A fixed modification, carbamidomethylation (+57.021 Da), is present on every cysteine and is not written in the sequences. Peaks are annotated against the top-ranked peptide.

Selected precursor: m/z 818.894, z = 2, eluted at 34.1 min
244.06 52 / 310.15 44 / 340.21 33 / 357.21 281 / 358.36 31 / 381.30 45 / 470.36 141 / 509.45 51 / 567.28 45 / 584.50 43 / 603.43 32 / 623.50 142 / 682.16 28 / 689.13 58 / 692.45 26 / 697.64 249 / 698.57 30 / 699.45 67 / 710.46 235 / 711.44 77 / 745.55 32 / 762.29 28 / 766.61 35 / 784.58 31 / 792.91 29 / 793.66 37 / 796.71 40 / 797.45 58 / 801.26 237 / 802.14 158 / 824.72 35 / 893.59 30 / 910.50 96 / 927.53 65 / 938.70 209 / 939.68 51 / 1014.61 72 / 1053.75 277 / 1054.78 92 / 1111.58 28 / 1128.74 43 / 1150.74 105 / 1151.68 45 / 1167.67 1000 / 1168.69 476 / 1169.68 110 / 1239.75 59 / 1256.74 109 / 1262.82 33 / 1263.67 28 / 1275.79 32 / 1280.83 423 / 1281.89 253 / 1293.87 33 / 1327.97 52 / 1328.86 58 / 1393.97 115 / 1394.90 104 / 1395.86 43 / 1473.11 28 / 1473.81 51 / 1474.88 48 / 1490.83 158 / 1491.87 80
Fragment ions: y(3) +AYK (381.30); y(4) +Q (509.45); y(5) +N (623.50); y(6) +S (710.46); y(8) +DL (938.70); y(9) +D (1053.75); y(10) +N (1167.67); y(11) +I (1280.83); y(12) +L (1393.97); y(12)(2+) (697.64); b(3) +NEL (357.21); b(4) +I (470.36); b(5) +N (584.50); b(6) +D (699.45); b(8) +DL (927.53); b(9) +S (1014.61); b(10) +N (1128.74); b(11) +Q (1256.74); b(13) +AY (1490.83); y(6)-H2O (692.45); y(10)-NH3 (1150.74); y(11)-H2O (1262.82); b(3)-NH3 (340.21); b(5)-NH3 (567.28); b(7)-NH3 (797.45); b(8)-NH3 (910.50); b(10)-NH3 (1111.58); b(11)-NH3 (1239.75); b(13)-NH3 (1473.81); b(3) iso1 (358.36); y(6) iso1 (711.44); y(8) iso1 (939.68); y(9) iso1 (1054.78); y(10)-NH3 iso1 (1151.68); y(10) iso1 (1168.69); y(11) iso1 (1281.89); y(12) iso1 (1394.90); b(13)-NH3 iso1 (1474.88); b(13) iso1 (1491.87)
Likeliest peptide: NELINDDLSNQAYK (99%)
Modified residues: none | Elemental formula: C69H109N19O27 | Theoretical neutral mass: 1635.7740 Da | Matched intensity: 81% | Bond coverage: 10 of 13 | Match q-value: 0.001 | Protein match: Glucose-6-phosphate isomerase (pgi, Q6MTA3) | Measured neutral mass: 1635.773 Da

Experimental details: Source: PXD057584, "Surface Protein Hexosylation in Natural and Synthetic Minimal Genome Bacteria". The study covers Mycoplasmoides genitalium G37 and Mycoplasma mycoides subsp. capri str. GM12. Experimental condition: strain: JCVI-Syn3A; material: membrane-enriched cell fraction; genotype: synthetic minimal genome; medium: SP4 medium with 3 mg/mL maltose; time: stationary phase; extract: trypsin/Lys-C digest, C18 cleanup. The proteins had been digested by trypsin. These spectra were measured on LTQ Orbitrap Velos Pro. MS2 resolution: low (0.5 m/z tolerance).